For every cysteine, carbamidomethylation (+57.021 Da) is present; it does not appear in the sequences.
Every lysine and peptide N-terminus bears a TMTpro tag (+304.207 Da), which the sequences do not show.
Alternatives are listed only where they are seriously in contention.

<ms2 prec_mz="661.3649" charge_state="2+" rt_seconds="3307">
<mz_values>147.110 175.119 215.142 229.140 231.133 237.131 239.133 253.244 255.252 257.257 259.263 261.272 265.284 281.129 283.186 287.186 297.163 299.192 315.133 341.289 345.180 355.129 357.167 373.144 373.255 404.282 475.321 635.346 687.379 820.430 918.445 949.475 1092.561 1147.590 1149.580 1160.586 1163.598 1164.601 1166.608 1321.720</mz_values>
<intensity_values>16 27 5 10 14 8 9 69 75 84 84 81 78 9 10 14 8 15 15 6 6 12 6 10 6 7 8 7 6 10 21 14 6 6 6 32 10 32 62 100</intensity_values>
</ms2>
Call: VACQGEVVR
Confidence: 0.90
Alternative assignments: none in contention
Elemental formula: C49[13C]7H97N15[15N]2O17S
Monoisotopic mass: 1320.7145 Da
Error: +0.6 ppm
Fragment matches: 1321.720 [precursor]; 175.119 [y1]; 918.445 [y8]; 949.475 [b6]; 820.430 [b5]; 475.321 [b2]; 404.282 [b1]; 635.346 [b3]; 373.255 [y3]; 687.379 [y6]

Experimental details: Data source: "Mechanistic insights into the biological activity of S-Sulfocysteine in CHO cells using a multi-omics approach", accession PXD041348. Species sampled: Cricetulus griseus. The sample: run type: fraction series; strain: CHO-K1 GS; material: cells; extract: tryptic peptides, high pH reversed-phase fraction; fraction: fraction 2. The proteins had been digested by trypsin. The instrument in this experiment was timsTOF Pro.